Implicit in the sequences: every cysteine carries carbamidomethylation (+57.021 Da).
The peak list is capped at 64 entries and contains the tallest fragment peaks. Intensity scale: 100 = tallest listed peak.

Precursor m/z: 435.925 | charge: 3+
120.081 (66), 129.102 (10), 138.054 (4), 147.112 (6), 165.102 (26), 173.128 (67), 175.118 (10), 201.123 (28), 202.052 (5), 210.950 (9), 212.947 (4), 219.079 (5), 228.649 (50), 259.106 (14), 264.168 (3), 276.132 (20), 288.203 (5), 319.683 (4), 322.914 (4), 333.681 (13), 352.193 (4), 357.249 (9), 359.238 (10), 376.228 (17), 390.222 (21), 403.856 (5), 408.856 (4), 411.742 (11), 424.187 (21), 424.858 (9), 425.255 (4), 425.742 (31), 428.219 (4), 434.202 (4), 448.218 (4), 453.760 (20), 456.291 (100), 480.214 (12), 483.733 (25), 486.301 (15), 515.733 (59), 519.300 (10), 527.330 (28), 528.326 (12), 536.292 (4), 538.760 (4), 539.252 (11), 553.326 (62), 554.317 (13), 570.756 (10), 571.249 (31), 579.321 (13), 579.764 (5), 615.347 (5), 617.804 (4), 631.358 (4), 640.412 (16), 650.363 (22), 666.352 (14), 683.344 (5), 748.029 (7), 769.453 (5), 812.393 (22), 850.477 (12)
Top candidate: SLAKHELAPALR
Conf.: 99%
Other candidates: none
Modifications: none
Intensity explained: 49%
Cleavages seen: 9 of 11
Neutral mass: 1304.753 Da
Ion assignments: y1 +R (175.118); y2 +L (288.203); y3 +A (359.238); y4 +P (456.291); y4++ (228.649); y5 +A (527.330); y5++ (264.168); y6 +L (640.412); y7 +E (769.453); y8++ +H (453.760); y10++ +AK (553.326); b2 +SL (201.123); b6 (666.352); b6++ (333.681); b7++ +L (390.222); b8 +A (850.477); b8++ (425.742); y7-H2O++ (376.228); b5-H2O (519.300); a2 (173.128)

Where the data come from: Sample organism: Homo sapiens. Protein digestion was performed with trypsin. Fragmented by HCD.